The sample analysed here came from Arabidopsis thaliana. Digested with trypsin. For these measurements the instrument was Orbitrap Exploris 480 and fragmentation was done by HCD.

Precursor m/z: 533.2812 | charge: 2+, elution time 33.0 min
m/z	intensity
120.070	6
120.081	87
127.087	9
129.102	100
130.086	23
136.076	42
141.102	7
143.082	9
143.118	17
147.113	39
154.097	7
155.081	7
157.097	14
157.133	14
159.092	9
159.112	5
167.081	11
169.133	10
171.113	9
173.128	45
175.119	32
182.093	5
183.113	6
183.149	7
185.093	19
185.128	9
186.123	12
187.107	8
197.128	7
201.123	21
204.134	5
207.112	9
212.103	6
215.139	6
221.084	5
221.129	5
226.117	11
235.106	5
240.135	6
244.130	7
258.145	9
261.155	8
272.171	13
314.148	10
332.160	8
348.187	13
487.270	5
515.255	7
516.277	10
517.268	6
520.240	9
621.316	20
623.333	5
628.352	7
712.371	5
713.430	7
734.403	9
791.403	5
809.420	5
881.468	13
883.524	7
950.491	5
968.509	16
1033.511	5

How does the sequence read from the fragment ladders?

The neutral mass of the precursor (m/z 533.2812, 2+) is 1064.548 Da.

The y ladder begins at 19.018 (water plus a proton) and is read from the C-terminus:
y1 147.113: +128.095 = K
y2 261.155: +114.042 = N
y3 348.187: +87.032 = S
y 621.316: +273.129 = a gap (could be S + W, in either order)
y 734.403: +113.087 = L/I
y 881.468: +147.065 = F
y 968.509: +87.041 = S
Subtract the last y ion from the whole peptide (MH+): 97.05 = P

Here is the b series, read from the N-terminus and starting from a proton (1.007):
b2 185.093: +184.086 = a gap (could be P + S, in either order)
b3 332.160: +147.067 = F

From these steps alone: PSFL[gap 273.129]SNK. I and L are not distinguished.

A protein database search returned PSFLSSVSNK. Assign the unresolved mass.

Gap 273.129 -> SSV (273.132)
Peptide mass: 1064.550 Da (calculated).

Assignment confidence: confident, 99%
Ions assigned:
imm F: 120.08
y1-H2O: 129.10
y1-NH3: 130.09
y1: 147.11
a2: 157.10
b2-H2O: 167.08
b2: 185.09
y2-NH3: 244.13
y2: 261.16
b3-H2O: 314.15
b3: 332.16
y3: 348.19
y5-H2O: 516.28
y5-NH3: 517.27
y6: 621.32
y7: 734.40
y8: 881.47
y9-H2O: 950.49
y9: 968.51